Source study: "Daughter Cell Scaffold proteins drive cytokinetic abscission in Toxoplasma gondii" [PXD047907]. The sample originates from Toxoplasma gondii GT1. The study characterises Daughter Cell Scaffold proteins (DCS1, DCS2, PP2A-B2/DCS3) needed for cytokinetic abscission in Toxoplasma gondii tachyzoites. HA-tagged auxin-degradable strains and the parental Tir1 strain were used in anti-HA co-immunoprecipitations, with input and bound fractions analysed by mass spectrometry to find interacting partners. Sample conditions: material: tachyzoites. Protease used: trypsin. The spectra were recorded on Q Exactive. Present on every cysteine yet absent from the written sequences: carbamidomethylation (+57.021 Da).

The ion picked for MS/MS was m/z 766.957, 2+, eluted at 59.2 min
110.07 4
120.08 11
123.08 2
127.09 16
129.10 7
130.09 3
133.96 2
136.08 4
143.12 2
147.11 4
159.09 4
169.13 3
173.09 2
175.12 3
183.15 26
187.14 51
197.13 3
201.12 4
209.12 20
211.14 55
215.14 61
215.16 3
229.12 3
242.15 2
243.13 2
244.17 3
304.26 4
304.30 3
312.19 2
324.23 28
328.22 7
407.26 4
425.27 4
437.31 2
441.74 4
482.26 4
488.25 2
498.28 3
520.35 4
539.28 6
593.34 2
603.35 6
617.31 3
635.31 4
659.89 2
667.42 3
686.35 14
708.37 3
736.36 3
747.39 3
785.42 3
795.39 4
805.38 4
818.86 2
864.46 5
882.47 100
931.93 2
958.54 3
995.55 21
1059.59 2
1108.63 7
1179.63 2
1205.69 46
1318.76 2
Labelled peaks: 120.08: immonium F, 129.10: y1-H2O, 130.09: y1-NH3, 147.11: y1, 183.15: internal LP-CO, 187.14: a2, 197.13: b2-H2O, 211.14: internal LP, 215.14: b2, 324.23: internal LLP, 328.22: b3, 407.26: b4-H2O, 425.27: b4, 437.31: internal LLPL, 441.74: y8++, 482.26: y4, 488.25: internal PVFGS, 498.28: y9++, 520.35: b5-H2O, 539.28: y5, 603.35: y11++, 635.31: internal PVFGSF, 659.89: y12++, 686.35: y6, 785.42: y7, 864.46: y8-H2O, 882.47: y8, 995.55: y9, 1108.63: y10, 1205.69: y11
Likeliest peptide: TLLPLLPVFGSFTK
Estimated confidence: 99%
Calculated mass: 1531.9014 Da
Cleavages seen: 10 of 13
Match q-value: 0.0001
Observed mass: 1531.899 Da